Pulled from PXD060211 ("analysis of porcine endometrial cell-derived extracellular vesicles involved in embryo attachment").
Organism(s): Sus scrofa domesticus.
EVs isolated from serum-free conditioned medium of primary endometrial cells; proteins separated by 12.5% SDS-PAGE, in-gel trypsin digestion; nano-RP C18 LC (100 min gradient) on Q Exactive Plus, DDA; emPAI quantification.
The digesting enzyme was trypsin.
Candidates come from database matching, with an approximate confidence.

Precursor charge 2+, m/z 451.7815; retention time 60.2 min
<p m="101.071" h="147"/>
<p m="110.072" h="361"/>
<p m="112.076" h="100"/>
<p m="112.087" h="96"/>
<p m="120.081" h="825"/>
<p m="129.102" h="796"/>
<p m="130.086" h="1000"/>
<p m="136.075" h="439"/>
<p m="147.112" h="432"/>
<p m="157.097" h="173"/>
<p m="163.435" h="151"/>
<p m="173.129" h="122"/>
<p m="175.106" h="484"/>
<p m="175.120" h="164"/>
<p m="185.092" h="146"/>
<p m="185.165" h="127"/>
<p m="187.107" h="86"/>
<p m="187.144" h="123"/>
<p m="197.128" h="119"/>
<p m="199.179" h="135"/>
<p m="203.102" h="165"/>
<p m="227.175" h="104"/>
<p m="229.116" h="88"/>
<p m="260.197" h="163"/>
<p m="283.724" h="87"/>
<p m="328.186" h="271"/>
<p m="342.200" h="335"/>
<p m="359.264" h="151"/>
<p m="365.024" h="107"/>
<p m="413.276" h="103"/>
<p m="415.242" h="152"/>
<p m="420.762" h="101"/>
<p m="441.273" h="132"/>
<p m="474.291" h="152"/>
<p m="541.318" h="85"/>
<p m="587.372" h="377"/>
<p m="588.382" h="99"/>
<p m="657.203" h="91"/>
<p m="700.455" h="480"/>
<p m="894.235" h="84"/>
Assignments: y1 +K 147.112; y2 +I 260.197; y3 +V 359.264; y4 +D 474.291; y5 +I 587.372; y6 +L 700.455; b2 +TT 203.102; y1-H2O 129.102; y1-NH3 130.086; b2-H2O 185.092; a2 175.106; internal IDV 328.186; internal LID 342.200; internal LIDV 441.273
Peptide call: TTLIDVIK
Probability: 0.99
Formula: C41H75N9O13
Share of listed intensity explained: 54%
Bonds covered: 6 of 7
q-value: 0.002
Cleavage: one end was not made by the enzyme